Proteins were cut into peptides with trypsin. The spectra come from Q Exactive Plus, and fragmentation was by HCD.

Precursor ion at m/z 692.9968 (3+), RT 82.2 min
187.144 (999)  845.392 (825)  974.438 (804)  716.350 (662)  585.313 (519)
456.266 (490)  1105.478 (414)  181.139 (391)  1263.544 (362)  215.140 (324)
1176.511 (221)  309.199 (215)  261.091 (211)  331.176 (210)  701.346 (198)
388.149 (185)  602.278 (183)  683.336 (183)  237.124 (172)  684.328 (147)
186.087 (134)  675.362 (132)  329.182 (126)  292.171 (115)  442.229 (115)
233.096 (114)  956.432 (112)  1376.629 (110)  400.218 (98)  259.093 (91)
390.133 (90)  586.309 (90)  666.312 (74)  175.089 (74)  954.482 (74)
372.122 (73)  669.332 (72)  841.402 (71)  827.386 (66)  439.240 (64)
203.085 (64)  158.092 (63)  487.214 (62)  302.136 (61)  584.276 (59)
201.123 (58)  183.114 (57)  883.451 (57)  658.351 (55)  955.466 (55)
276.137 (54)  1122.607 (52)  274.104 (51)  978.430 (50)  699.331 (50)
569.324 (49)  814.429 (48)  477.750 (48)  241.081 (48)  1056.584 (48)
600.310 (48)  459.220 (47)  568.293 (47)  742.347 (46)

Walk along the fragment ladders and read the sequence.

The neutral mass of the precursor (m/z 692.9968, 3+) is 2075.969 Da.

y fragments, read from the C-terminus, starting with one water and one proton (19.018):
y1 181.139: +162.121 = R(+6.02)
y2 309.199: +128.060 = Q
y3 456.266: +147.067 = F
y4 585.313: +129.047 = E
y5 716.350: +131.037 = M
y6 845.392: +129.042 = E
y7 974.438: +129.046 = E
y8 1105.478: +131.040 = M
y9 1176.511: +71.033 = A
y10 1263.544: +87.033 = S
y11 1376.629: +113.085 = L/I
Interval from the last y ion to the full peptide (MH+): 700.35 = a gap (residues unknown)

b ladder (N-terminus first), start = proton (1.007):
b2 215.140: +214.133 = a gap that may be L/I + T (this step gives no order)
b3 329.182: +114.042 = N
b4 400.218: +71.036 = A
b6 602.278: +202.060 = a gap that may be A + M, or C + V, or D + S (this step gives no order)
b7 701.346: +99.068 = V
b8 814.429: +113.083 = L/I

These steps get as far as (214.133 Da)NA(202.060 Da)VLSAMEEMEFQR[+6.0201], leaving the gaps open. Read L as L or I.

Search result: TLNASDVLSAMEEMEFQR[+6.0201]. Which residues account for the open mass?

TL weighs 214.132, for the gap of 214.133.
SD weighs 202.059, for the gap of 202.060.
Its calculated mass is 2075.960 Da, and the precursor gives 2075.969.

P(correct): 0.99
Peak identities: 158.092 -> int(NA-CO), 175.089 -> int(AM-CO), 181.139 -> y1, 183.114 -> int(LS-H2O), 186.087 -> int(NA), 187.144 -> a2, 201.123 -> int(LS), 203.085 -> int(AM), 215.140 -> b2, 233.096 -> int(ME-CO), 241.081 -> int(EE-H2O), 259.093 -> int(EE), 261.091 -> int(ME), 274.104 -> int(ASD), 292.171 -> y2-NH3, 302.136 -> int(SDV), 309.199 -> y2, 329.182 -> b3, 372.122 -> int(MEE-H2O), 388.149 -> int(NASD), 390.133 -> int(MEE), 400.218 -> b4, 439.240 -> y3-NH3, 456.266 -> y3, 585.313 -> y4, 602.278 -> b6, 683.336 -> b7-H2O, 701.346 -> b7, 716.350 -> y5, 814.429 -> b8, 827.386 -> y6-H2O, 845.392 -> y6, 883.451 -> b9-H2O, 954.482 -> b10-H2O, 955.466 -> b10-NH3, 956.432 -> y7-H2O, 974.438 -> y7, 1105.478 -> y8, 1176.511 -> y9, 1263.544 -> y10, 1376.629 -> y11